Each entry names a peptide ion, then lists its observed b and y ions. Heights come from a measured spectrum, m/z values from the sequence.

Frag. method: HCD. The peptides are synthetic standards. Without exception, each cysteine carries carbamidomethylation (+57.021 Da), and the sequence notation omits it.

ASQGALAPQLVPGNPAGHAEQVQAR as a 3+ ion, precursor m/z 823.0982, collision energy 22
[
	[159.08,0.84] [b2]
	[175.12,0.84] [y1]
	[246.16,0.39] [y2]
	[287.14,2.29] [b3]
	[344.16,4.19] [b4]
	[374.21,0.63] [y3]
	[415.19,10.74] [b5]
	[469.74,0.32] [y8^2]
	[473.28,0.39] [y4]
	[498.25,0.23] [y9^2]
	[528.28,13.90] [b6]
	[582.30,9.65] [y11^2]
	[599.31,32.10] [b7]
	[601.34,1.62] [y5]
	[639.32,0.27] [y12^2]
	[667.83,0.44] [y13^2]
	[696.37,0.37] [b8]
	[716.36,31.81] [y14^2]
	[730.38,0.63] [y6]
	[765.89,8.26] [y15^2]
	[801.42,1.19] [y7]
	[822.43,3.27] [y16^2]
	[886.46,1.28] [y17^2]
	[934.99,100.00] [y18^2]
	[937.51,1.39] [b10]
	[938.48,0.89] [y8]
	[970.51,25.32] [y19^2]
	[995.50,0.52] [y9]
	[1027.05,11.90] [y20^2]
	[1036.58,2.97] [b11]
	[1062.57,2.33] [y21^2]
	[1091.08,5.85] [y22^2]
	[1147.09,0.28] [b24^2]
	[1155.11,0.28] [y23^2]
	[1163.59,1.54] [y11]
	[1431.71,6.78] [y14]
	[1530.78,0.33] [y15]
]

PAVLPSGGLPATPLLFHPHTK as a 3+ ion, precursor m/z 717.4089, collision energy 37
[
	[147.11,12.38] [y1]
	[169.10,100.00] [b2]
	[248.16,10.93] [y2]
	[268.17,89.65] [b3]
	[381.25,17.60] [b4]
	[385.22,18.24] [y3]
	[482.27,53.66] [y4]
	[545.31,7.79] [y9^2]
	[619.33,7.21] [y5]
	[679.38,14.45] [b8]
	[766.40,14.92] [y6]
	[792.46,15.36] [b9]
	[793.45,4.06] [y15^2]
	[879.48,12.52] [y7]
	[992.57,4.90] [y8]
	[1089.62,30.57] [y9]
	[1190.67,4.10] [y10]
	[1358.76,20.68] [y12]
]

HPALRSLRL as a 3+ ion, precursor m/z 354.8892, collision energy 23
[
	[132.10,0.23] [y1]
	[235.12,1.68] [b2]
	[244.66,0.05] [y4^2]
	[288.17,0.35] [b5^2]
	[288.20,0.13] [y2]
	[306.16,0.43] [b3]
	[322.71,0.16] [y5^2]
	[331.69,0.13] [b6^2]
	[379.26,0.57] [y6^2]
	[388.23,0.18] [b7^2]
	[401.29,0.34] [y3]
	[414.77,4.43] [y7^2]
	[419.24,0.22] [b4]
	[463.30,100.00] [y8^2]
	[466.28,0.08] [b8^2]
	[488.32,1.00] [y4]
]

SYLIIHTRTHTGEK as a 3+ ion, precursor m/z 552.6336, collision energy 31
[
	[147.11,4.63] [y1]
	[251.10,32.71] [b2]
	[276.16,1.11] [y2]
	[333.18,2.80] [y3]
	[364.19,13.24] [b3]
	[414.72,0.64] [y7^2]
	[434.22,3.86] [y4]
	[465.24,3.74] [y8^2]
	[477.27,1.95] [b4]
	[533.77,22.09] [y9^2]
	[571.28,1.26] [y5]
	[590.32,44.07] [y10^2]
	[646.86,60.40] [y11^2]
	[672.33,1.33] [y6]
	[703.40,100.00] [y12^2]
	[755.39,1.85] [b13^2]
	[784.93,3.76] [y13^2]
	[828.43,0.91] [y7]
	[929.48,3.50] [y8]
	[1066.54,2.80] [y9]
	[1179.62,1.10] [y10]
]

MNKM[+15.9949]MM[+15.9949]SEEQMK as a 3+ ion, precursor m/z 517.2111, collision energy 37
[
	[147.11,100.00] [y1]
	[246.09,20.43] [b2]
	[278.15,55.18] [y2]
	[374.19,44.31] [b3]
	[406.21,22.29] [y3]
	[521.22,19.02] [b4]
	[535.25,33.33] [y4]
	[652.26,28.76] [b5]
	[652.77,14.99] [y10^2]
	[664.30,29.27] [y5]
	[751.33,55.52] [y6]
	[898.36,19.29] [y7]
	[1029.40,11.97] [y8]
	[1176.44,14.76] [y9]
]

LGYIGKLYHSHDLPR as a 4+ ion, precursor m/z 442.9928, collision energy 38
[
	[171.11,18.88] [b2]
	[175.12,100.00] [y1]
	[272.17,43.24] [y2]
	[319.17,20.61] [y5^2]
	[334.18,8.95] [b3]
	[362.69,8.55] [y6^2]
	[385.26,79.30] [y3]
	[431.22,32.40] [y7^2]
	[500.28,40.33] [y4]
	[512.75,20.34] [y8^2]
	[569.29,25.42] [y9^2]
	[633.34,12.61] [y10^2]
	[637.34,44.65] [y5]
	[661.85,49.58] [y11^2]
	[718.39,13.45] [y12^2]
	[724.37,88.62] [y6]
	[861.43,61.13] [y7]
	[1024.50,34.57] [y8]
	[1137.58,11.13] [y9]
]

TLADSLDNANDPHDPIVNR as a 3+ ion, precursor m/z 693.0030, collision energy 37
[
	[175.12,8.78] [y1]
	[215.14,36.04] [b2]
	[286.18,3.94] [b3]
	[289.16,9.51] [y2]
	[388.23,7.06] [y3]
	[401.20,1.35] [b4]
	[425.73,8.71] [y7^2]
	[474.26,15.83] [y8^2]
	[588.79,2.36] [y10^2]
	[598.37,100.00] [y5]
	[624.31,3.51] [y11^2]
	[681.33,3.74] [y12^2]
	[713.39,15.48] [y6]
	[738.84,3.60] [y13^2]
	[795.39,1.30] [y14^2]
	[850.45,5.33] [y7]
	[931.93,1.68] [y17^2]
	[947.51,41.38] [y8]
	[1062.53,2.78] [y9]
	[1176.58,3.78] [y10]
	[1247.61,2.46] [y11]
]

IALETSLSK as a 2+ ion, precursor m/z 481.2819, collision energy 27
[
	[147.11,1.96] [y1]
	[185.13,83.89] [b2]
	[234.14,7.10] [y2]
	[268.16,0.08] [y5^2]
	[298.21,7.35] [b3]
	[332.68,0.15] [y6^2]
	[347.23,3.41] [y3]
	[389.22,18.48] [y7^2]
	[424.74,1.61] [y8^2]
	[427.26,2.04] [b4]
	[434.26,6.28] [y4]
	[528.30,0.23] [b5]
	[535.31,28.54] [y5]
	[615.33,0.72] [b6]
	[664.35,37.45] [y6]
	[728.42,0.13] [b7]
	[777.44,100.00] [y7]
	[848.47,56.35] [y8]
]

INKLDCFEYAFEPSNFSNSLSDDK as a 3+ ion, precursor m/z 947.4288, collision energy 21
[
	[147.11,1.76] [y1]
	[228.13,2.96] [b2]
	[262.14,3.97] [y2]
	[356.23,2.63] [b3]
	[377.17,3.41] [y3]
	[464.20,12.25] [y4]
	[469.31,1.55] [b4]
	[563.75,2.08] [y10^2]
	[577.28,4.69] [y5]
	[584.34,3.43] [b5]
	[592.28,4.72] [b9^2]
	[627.79,8.53] [b10^2]
	[655.80,100.00] [y12^2]
	[664.31,5.55] [y6]
	[701.33,12.02] [b11^2]
	[720.32,9.09] [y13^2]
	[744.37,2.57] [b6]
	[765.85,21.68] [b12^2]
	[778.36,5.81] [y7]
	[793.85,3.78] [y14^2]
	[829.37,2.35] [y15^2]
	[865.39,18.24] [y8]
	[891.44,4.91] [b7]
	[910.90,2.86] [y16^2]
	[1012.46,9.00] [y9]
	[1020.48,7.66] [b8]
	[1126.50,6.48] [y10]
	[1183.55,5.17] [b9]
	[1213.53,6.37] [y11]
	[1254.58,14.11] [b10]
	[1310.59,66.94] [y12]
	[1401.65,6.14] [b11]
	[1439.63,4.94] [y13]
	[1530.69,16.72] [b12]
	[1586.70,4.01] [y14]
]

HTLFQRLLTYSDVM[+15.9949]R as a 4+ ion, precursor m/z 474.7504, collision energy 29
[
	[175.12,44.31] [y1]
	[211.12,6.04] [y3^2]
	[239.11,18.74] [b2]
	[268.63,4.97] [y4^2]
	[312.14,9.20] [y5^2]
	[322.15,28.10] [y2]
	[352.20,3.96] [b3]
	[392.22,8.20] [b6^2]
	[421.22,30.49] [y3]
	[448.76,12.37] [b7^2]
	[454.25,8.36] [b11^3]
	[505.30,52.25] [b8^2]
	[536.25,38.35] [y4]
	[555.82,100.00] [b9^2]
	[623.28,34.23] [y5]
	[637.36,25.63] [b10^2]
	[680.87,5.44] [b11^2]
	[738.39,17.29] [b12^2]
]

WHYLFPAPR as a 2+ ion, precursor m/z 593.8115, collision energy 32
[
	[175.12,3.05] [y1]
	[272.17,5.02] [y2]
	[324.15,66.21] [b2]
	[343.21,1.55] [y3]
	[440.26,28.42] [y4]
	[487.21,21.07] [b3]
	[500.77,31.69] [y8^2]
	[587.33,26.37] [y5]
	[600.29,3.18] [b4]
	[700.41,42.70] [y6]
	[747.36,2.21] [b5]
	[863.48,100.00] [y7]
	[1000.54,5.37] [y8]
]